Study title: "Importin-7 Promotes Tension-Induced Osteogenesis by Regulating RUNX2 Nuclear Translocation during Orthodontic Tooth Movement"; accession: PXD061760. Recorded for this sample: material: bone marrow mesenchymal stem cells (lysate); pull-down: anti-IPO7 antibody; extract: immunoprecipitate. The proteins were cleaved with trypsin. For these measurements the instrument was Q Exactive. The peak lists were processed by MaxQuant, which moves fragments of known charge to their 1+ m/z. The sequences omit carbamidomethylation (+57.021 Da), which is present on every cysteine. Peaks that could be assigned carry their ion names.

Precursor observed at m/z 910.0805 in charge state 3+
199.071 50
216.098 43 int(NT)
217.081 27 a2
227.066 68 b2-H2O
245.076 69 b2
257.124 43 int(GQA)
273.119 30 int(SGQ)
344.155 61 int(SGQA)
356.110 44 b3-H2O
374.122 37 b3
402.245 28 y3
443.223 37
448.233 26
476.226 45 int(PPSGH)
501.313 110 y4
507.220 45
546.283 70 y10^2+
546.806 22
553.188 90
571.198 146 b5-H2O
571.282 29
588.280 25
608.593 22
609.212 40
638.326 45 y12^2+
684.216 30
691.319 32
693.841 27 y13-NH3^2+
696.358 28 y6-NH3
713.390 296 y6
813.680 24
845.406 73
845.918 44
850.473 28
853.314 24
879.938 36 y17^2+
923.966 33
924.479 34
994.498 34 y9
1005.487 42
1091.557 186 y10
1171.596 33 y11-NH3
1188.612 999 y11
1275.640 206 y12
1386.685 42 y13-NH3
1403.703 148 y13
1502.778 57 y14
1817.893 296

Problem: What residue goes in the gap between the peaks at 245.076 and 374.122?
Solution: The peaks are 129.046 apart, matching glutamate (E) with residue mass 129.043.

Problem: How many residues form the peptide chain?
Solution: 25 amino acid residues.

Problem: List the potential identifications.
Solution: EDENTMYSGQAVQSPPSGHPDVQVR, 99%

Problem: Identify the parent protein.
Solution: E3 ubiquitin-protein ligase (Nedd4a, A6KEM8), residues 219 to 243; it is shared, with other genes numbering 1.

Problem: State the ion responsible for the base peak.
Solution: That's y11 at m/z 1188.612, in other words the last 11 residues (PPSGHPDVQVR), charge 1+.